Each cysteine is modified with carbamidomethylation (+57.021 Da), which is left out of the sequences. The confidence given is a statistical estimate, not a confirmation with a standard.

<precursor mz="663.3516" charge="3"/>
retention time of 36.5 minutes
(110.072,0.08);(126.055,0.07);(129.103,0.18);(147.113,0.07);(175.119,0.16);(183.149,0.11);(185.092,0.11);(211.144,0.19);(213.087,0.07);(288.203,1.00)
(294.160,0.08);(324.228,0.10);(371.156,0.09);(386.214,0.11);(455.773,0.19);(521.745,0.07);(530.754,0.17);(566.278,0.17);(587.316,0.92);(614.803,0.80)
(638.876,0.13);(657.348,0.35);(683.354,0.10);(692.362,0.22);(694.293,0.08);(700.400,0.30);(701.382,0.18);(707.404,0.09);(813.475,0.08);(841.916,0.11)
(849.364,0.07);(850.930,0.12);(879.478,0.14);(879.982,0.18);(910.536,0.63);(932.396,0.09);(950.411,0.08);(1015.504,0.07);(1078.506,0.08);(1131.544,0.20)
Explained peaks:
- 175.119: y1
- 288.203: y2
- 587.316: y5
- 294.160: y5++
- 700.400: y6
- 910.536: y8
- 455.773: y8++
- 638.876: y11++
- 707.404: y12++
- 879.478: y15++
- 849.364: b7
- 950.411: b8
- 1078.506: b9
- 850.930: b15++
- 213.087: b2-H2O
- 371.156: b4-H2O
- 694.293: b6-H2O
- 932.396: b8-H2O
- 530.754: b9-H2O++
- 692.362: b12-H2O++
- 841.916: b15-H2O++
- 657.348: precursor-H2O+++
- 183.149: PL-CO internal
- 185.092: PS internal
- 211.144: PL internal
- 324.228: PLL internal
- 110.072: H immonium
- 879.982: y15++ isotope
Peptide candidates:
#1 [+42.0106]-STGTWHHTKPLLPSDLR (0.99)
Monoisotopic mass: 1987.0276 Da
Precursor mass error: +2.7 ppm
Intensity explained: 74%
Cleavages seen: 10 of 16
Neutral mass: 1987.033 Da
Stretches of unproven order: S1-T2, G3-W5, P10-L11, P13-D15

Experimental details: Taxonomy: Homo sapiens. Protein digestion was performed with trypsin. The fragmentation method was HCD.